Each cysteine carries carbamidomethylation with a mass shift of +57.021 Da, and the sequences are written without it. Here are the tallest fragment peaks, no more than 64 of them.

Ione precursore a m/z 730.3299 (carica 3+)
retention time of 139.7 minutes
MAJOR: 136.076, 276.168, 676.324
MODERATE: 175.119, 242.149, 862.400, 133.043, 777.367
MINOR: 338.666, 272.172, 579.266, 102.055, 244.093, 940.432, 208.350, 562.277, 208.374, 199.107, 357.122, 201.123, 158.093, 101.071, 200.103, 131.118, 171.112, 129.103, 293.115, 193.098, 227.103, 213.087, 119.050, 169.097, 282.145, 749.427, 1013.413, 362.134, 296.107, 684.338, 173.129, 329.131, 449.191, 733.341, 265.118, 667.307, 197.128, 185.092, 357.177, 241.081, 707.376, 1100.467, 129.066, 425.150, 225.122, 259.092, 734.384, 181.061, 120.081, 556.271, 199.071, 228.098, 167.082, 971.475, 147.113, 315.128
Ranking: {"LQAQDAGIYECYTPSTDTR": "99%"}
Monoisotopic mass: 2187.9743 Da | Intensity explained: 69% | Backbone bonds with an ion: 10 of 18 | Protein's organism: Felis catus
Peak labels: imm Q (101.071); imm E (102.055); internal-AG (129.066); imm C(cam) (133.043); imm Y (136.076); y_1-NH3 (158.093); internal-PS-H2O (167.082); internal-GI (171.112); y_1 (175.119); internal-PS (185.092); internal-TP (199.107); internal-QA (200.103); b_2-NH3 (225.122); b_2 (242.149); internal-QD (244.093); internal-YT (265.118); y_2 (276.168); internal-YE (293.115); internal-AQD (315.128); y_6++ (338.666); internal-DAGI (357.177); internal-CYT (425.150); b_5 (556.271); y_5 (579.266); b_7-NH3 (667.307); y_6 (676.324); b_7 (684.338); y_7 (777.367); y_8 (940.432); y_9 (1100.467)

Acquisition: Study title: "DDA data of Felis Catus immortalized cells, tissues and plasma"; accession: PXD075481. Organism(s): Felis catus. The protease used was trypsin. Setup: Q Exactive HF, HCD.